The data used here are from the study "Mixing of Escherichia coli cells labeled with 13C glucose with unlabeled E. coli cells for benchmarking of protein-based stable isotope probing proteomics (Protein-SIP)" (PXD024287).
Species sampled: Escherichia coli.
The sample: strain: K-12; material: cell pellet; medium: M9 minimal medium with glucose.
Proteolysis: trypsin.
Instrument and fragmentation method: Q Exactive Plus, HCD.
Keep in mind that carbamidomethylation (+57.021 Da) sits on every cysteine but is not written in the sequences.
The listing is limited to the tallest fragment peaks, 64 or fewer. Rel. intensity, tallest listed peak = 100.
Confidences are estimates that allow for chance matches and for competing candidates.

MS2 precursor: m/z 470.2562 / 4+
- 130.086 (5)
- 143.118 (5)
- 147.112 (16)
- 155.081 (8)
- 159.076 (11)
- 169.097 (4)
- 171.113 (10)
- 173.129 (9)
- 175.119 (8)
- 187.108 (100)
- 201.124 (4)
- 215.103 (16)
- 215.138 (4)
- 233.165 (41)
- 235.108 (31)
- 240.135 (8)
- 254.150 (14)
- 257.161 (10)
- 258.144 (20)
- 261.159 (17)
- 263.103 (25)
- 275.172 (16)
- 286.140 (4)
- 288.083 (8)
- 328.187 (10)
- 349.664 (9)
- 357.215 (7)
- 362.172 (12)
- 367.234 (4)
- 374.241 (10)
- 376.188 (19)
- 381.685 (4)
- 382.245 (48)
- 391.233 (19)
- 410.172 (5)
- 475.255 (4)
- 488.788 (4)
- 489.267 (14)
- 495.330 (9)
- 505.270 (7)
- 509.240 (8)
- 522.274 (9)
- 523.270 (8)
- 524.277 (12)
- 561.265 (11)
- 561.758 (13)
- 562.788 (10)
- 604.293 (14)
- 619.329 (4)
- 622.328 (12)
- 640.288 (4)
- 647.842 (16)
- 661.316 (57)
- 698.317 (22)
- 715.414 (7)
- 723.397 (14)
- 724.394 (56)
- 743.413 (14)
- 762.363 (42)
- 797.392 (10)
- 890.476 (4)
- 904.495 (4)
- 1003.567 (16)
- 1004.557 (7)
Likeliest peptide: IFDFVKPGVITGDDVQK [99%]
Modifications: none
Chemical formula: C87H136N20O26
Precursor mass error: +1.2 ppm
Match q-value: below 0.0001
Protein: Fructose-bisphosphate aldolase class 2 (fbaA, P0AB72)
Taxon: Escherichia coli
Observed mass: 1876.996 Da
Order not shown by the fragments: I1-F2, F4-V5, K6-G8
Marked peaks: 130.09: y1-NH3, 147.11: y1, 233.17: a2, 254.15: internal PGV, 257.16: y2-H2O, 258.14: y2-NH3, 261.16: b2, 275.17: y2, 288.08: internal GDD, 357.22: y3-NH3, 362.17: internal DFV, 367.23: internal PGVI, 374.24: y3, 376.19: b3, 381.69: y7++, 382.25: internal VKPG, 410.17: internal FDF, 489.27: y4, 509.24: internal FDFV, 604.29: y5, 622.33: b5, 661.32: y6, 743.41: y14-NH3++, 762.36: y7, 904.50: b8, 1003.57: b9